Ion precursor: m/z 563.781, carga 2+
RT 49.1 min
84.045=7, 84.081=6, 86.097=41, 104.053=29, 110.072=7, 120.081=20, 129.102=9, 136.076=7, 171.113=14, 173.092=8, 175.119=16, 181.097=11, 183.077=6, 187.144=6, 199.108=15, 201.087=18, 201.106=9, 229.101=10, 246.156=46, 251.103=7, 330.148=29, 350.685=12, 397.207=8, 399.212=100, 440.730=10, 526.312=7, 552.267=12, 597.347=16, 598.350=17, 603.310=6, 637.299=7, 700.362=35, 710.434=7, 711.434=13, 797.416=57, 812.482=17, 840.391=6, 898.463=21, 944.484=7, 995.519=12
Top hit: MPTPPLEDAR
Probability correct: 99%
Modifications: none | Chemical formula: C48H79N13O16S | Calculated monoisotopic mass: 1125.5488 Da
Peak identities:
- y7^2+, 399.212
- y7, 797.416
- y2, 246.156
- immonium L/I, 86.097
- y6, 700.362
- immonium M, 104.053
- b3, 330.148
- y8, 898.463
- y1, 175.119
- int(PT), 199.108
- int(PT-CO), 171.113
- y6^2+, 350.685
- y9, 995.519
- int(PPLED), 552.267
- int(PT-H2O), 181.097
- b2, 229.101
- y8-H2O^2+, 440.730
- a2, 201.106
- immonium E-H2O, 84.045
- y5, 603.310

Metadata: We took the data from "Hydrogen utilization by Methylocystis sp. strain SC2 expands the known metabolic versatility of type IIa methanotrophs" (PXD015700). The sample originates from Methylocystis hydrogenophila. The proteins were cleaved with trypsin. Data were collected on Q Exactive.